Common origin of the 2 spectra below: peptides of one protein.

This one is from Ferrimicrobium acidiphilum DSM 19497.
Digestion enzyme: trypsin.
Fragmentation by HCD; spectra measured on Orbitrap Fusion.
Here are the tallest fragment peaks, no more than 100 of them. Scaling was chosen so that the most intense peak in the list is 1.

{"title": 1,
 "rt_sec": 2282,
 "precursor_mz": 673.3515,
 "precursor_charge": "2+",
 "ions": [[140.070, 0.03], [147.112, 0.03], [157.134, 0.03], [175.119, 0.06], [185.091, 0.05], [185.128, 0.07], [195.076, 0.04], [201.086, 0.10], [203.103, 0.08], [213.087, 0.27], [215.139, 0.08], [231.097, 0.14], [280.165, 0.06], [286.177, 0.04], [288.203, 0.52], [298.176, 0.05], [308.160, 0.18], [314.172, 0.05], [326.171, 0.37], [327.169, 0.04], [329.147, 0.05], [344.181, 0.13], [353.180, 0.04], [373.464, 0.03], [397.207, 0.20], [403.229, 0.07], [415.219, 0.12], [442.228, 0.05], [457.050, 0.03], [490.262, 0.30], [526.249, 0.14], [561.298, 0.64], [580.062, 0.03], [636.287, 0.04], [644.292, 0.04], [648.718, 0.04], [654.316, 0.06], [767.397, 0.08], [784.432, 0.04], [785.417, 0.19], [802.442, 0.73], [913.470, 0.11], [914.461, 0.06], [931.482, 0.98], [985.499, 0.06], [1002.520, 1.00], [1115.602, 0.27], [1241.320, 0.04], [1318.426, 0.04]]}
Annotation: 157.134 internal LA-CO, 175.119 y1, 185.128 internal LA, 201.086 internal AE, 203.103 a2, 213.087 b2-H2O, 215.139 internal TL, 231.097 b2, 286.177 internal TLA, 288.203 y2, 314.172 internal LAE, 326.171 b3-H2O, 329.147 internal AEQ, 344.181 b3, 397.207 b4-H2O, 403.229 y3, 415.219 b4, 442.228 internal LAEQ, 490.262 y4, 526.249 b5-H2O, 561.298 y5, 767.397 b7-H2O, 784.432 y7-H2O, 802.442 y7, 913.470 y8-H2O, 914.461 y8-NH3, 931.482 y8, 985.499 y9-NH3, 1002.520 y9, 1115.602 y10
Proposed sequence: Q(deam)TLAEQLASDIR - secure, 99%

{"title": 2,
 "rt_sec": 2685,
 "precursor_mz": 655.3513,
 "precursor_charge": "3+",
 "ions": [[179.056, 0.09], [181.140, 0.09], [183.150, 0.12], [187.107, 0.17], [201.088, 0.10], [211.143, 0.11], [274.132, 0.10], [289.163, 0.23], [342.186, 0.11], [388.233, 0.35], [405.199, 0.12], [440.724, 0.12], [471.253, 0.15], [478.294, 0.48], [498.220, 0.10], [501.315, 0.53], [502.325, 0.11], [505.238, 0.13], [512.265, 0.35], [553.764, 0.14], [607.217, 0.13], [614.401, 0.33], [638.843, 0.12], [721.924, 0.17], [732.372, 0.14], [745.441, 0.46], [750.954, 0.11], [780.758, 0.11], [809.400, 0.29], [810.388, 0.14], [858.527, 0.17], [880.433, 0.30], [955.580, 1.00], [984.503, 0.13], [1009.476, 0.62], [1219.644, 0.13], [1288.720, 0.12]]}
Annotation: 183.150 internal PL-CO, 201.088 internal AE, 211.143 internal PL, 289.163 y3, 342.186 internal PLM, 388.233 y4, 405.199 b8(2+), 440.724 b9(2+), 478.294 y9(2+), 498.220 internal PAEAE, 501.315 y5, 505.238 b10(2+), 512.265 b5, 553.764 b11(2+), 614.401 y6, 732.372 b14(2+), 745.441 y7, 809.400 b8, 858.527 y8, 880.433 b9, 955.580 y9, 1009.476 b10
Proposed sequence: FAHGVPAEAEPLMLIVGGR - secure, 99%

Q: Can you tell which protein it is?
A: D-alanine--D-alanine ligase (ddl, A0A0D8FRK4).

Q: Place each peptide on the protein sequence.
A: FAHGVPAEAEPLMLIVGGR (60-78), QTLAEQLASDIR (327-338).

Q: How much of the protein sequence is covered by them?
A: The coverage comes to 31 of 369 residues, or 8%.